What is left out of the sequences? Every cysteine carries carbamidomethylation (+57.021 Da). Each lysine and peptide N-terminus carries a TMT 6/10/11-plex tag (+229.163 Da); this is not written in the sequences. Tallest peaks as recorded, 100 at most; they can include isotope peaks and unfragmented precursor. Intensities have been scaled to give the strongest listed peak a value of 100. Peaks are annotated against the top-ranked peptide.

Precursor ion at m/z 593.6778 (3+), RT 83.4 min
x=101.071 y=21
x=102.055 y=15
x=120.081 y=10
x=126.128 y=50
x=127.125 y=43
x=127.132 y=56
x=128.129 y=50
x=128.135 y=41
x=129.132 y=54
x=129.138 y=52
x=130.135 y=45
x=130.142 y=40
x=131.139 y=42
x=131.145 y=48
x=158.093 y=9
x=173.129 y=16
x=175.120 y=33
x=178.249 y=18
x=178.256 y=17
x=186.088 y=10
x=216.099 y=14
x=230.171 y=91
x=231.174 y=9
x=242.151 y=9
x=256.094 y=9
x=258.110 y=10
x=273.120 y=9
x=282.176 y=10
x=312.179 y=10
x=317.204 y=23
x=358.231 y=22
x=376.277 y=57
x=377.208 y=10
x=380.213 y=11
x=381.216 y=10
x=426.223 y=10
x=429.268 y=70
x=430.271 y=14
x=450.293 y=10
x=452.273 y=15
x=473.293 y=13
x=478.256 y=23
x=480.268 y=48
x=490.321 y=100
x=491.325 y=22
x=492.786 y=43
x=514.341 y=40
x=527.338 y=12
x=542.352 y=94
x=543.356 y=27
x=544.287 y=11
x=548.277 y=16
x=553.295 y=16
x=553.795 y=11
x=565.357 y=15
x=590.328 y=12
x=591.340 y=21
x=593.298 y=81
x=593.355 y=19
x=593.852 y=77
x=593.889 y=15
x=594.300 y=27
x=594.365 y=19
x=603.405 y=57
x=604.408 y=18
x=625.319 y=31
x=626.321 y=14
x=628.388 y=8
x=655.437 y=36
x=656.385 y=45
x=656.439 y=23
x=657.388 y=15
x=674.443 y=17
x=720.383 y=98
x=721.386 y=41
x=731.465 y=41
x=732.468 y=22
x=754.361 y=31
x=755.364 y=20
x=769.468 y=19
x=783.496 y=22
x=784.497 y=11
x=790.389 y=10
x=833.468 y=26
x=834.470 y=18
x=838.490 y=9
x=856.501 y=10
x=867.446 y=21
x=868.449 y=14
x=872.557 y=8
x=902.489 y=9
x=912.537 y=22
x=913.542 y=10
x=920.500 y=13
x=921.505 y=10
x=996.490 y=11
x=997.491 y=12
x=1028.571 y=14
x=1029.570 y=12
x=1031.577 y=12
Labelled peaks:
| m/z | ion |
|---|---|
| 376.277 | y1 |
| 490.321 | y2 |
| 603.405 | y3 |
| 674.443 | y4 |
| 731.465 | y5 |
| 377.208 | b1 |
| 478.256 | b2 |
| 591.340 | b3 |
| 720.383 | b4 |
| 833.468 | b5 |
| 920.500 | b6 |
| 473.293 | y2-NH3 |
| 527.338 | b3-CH4SO |
| 656.385 | b4-CH4SO |
| 769.468 | b5-CH4SO |
| 856.501 | b6-CH4SO |
| 902.489 | b6-H2O |
| 242.151 | internal-GAL |
| 273.120 | internal-SQG |
| 101.071 | immonium Q |
| 102.055 | immonium E |
| 230.171 | tag ion |
| 126.128 | reporter |
| 127.125 | reporter |
| 127.132 | reporter |
| 128.129 | reporter |
| 128.135 | reporter |
| 129.132 | reporter |
| 129.138 | reporter |
| 130.135 | reporter |
| 130.142 | reporter |
| 131.139 | reporter |
| 131.145 | reporter |
| 231.174 | tag ion isotope |
| 491.325 | y2 isotope |
| 604.408 | y3 isotope |
| 657.388 | b4-CH4SO isotope |
| 721.386 | b4 isotope |
| 732.468 | y5 isotope |
| 834.470 | b5 isotope |
| 921.505 | b6 isotope |
Peptide call: M[+15.9949]TLELSQGALNK
ID confidence: 99%
Modified residues: oxidation on M1
Theoretical neutral mass: 1778.0014 Da
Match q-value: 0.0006
Measured neutral mass: 1778.012 Da
Residues whose order the peaks leave open: none

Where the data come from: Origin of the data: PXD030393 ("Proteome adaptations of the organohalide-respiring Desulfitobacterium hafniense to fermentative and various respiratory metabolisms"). Material from Desulfitobacterium hafniense DCB-2 was analysed. Sample conditions: strain: DCB-2; material: cells; extract: OFF-Gel peptide fraction; fraction: 06. Proteolytic enzyme: trypsin. The peptide ions were fragmented by HCD; the mass spectrometer was Orbitrap Fusion Lumos.